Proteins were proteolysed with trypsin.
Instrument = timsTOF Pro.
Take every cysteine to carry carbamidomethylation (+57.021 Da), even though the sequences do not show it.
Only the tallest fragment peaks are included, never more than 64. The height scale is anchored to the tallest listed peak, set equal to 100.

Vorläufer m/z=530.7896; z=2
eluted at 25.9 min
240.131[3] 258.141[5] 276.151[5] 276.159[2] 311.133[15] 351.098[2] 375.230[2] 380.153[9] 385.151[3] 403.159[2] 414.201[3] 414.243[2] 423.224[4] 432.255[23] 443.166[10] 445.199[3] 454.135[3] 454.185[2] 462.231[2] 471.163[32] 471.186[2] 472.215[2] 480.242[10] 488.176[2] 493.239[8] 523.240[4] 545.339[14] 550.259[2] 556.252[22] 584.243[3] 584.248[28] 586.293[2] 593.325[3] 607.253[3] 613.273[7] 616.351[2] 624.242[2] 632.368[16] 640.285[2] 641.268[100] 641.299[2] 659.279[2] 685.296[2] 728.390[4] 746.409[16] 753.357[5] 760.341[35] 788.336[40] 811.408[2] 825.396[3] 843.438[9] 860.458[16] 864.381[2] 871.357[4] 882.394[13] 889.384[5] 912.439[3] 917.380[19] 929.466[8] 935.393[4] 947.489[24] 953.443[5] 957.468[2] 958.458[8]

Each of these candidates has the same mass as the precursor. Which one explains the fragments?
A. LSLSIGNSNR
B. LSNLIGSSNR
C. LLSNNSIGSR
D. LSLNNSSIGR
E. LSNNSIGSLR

Candidate E: LSNNSIGSLR. Matches (b and y ions) = 2 for A, 3 for B, 2 for C, 3 for D and 7 for E.

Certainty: firm, 98%
Fragment matches:
375.230 y3
403.159 internal SNNS
414.243 y4-H2O
432.255 y4
545.339 y5
632.368 y6
746.409 y7
843.438 y8-NH3
860.458 y8
929.466 y9-H2O
947.489 y9